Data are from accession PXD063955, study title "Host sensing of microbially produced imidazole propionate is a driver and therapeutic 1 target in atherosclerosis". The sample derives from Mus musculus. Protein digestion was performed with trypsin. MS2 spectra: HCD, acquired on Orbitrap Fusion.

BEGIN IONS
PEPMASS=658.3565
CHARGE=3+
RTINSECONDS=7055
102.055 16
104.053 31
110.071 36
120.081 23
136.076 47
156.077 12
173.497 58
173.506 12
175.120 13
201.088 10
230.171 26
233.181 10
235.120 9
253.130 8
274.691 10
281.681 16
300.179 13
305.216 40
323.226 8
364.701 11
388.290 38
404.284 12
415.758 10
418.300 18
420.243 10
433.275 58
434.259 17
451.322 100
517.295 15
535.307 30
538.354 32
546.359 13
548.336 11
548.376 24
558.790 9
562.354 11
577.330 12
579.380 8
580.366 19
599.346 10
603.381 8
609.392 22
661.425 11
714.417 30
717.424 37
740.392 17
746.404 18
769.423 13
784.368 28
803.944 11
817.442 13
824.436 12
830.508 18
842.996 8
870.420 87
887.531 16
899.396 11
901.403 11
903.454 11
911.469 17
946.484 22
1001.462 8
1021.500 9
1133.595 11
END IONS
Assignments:
mz,ion
451.322,y1 +K[+304.2071]
538.354,y2 +S
609.392,y3 +A
769.423,y4 +C[+57.0215]
418.300,b1 +[+304.2071]-L
546.359,b2 +Q
603.381,b3 +G
717.424,b4 +N
830.508,b5 +I
887.531,b6 +G
1133.595,b8 +MD
104.053,imm(M)
305.216,cleaved tag
Candidates:
#1 [+304.2071]-LQGNIGMDAC[+57.0215]ASK[+304.2071] (90%)
Formula: C70[13C]14H143N19[15N]4O26S2
Calculated mass: 1972.0367 Da
Error: +5.5 ppm
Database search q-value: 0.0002
From protein: AHNAK nucleoprotein (Ahnak, E9Q616)
Taxon: Mus musculus
Stretches of unproven order: M7-D8